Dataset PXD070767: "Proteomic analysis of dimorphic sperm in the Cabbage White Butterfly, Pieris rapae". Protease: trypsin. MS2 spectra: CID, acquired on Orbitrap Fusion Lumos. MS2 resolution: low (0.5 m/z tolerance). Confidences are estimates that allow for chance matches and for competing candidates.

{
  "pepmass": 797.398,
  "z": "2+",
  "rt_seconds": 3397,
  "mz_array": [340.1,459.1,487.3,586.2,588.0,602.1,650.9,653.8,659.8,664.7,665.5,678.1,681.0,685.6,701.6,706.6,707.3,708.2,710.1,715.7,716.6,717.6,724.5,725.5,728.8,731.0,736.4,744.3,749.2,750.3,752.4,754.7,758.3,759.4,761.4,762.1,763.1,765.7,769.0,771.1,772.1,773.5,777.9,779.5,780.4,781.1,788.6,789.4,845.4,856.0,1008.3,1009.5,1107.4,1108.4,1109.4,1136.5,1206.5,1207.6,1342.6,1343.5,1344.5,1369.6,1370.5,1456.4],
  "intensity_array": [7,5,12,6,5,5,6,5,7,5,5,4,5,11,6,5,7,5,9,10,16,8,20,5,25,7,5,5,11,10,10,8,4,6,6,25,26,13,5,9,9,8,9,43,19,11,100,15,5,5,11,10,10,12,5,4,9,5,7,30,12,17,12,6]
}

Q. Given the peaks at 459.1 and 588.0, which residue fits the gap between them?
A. Between the peaks lies a gap of 128.9, matching glutamate (E), for which the residue mass is 129.0.

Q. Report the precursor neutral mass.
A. Mass (neutral) 1592.781 Da, computed as (m/z − 1.00728) × 2.

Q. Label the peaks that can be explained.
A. 487.3 = y(4); 602.1 = y(5); 749.2 = y(6); 1206.5 = y(10); 1369.6 = y(11); 685.6 = y(11)(2+); 728.8 = y(12)(2+); 459.1 = b(4); 588.0 = b(5); 845.4 = b(7); 1107.4 = b(9); 724.5 = b(12)(2+); 788.6 = precursor-H2O(2+); 1207.6 = y(10) 13C; 1370.5 = y(11) 13C

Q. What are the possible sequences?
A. HSYAEEKFDNLLK (secure)

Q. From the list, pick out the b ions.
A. b4, b5, b7, b9 and b12.

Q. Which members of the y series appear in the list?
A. y4, y5, y6, y10, y11 and y12.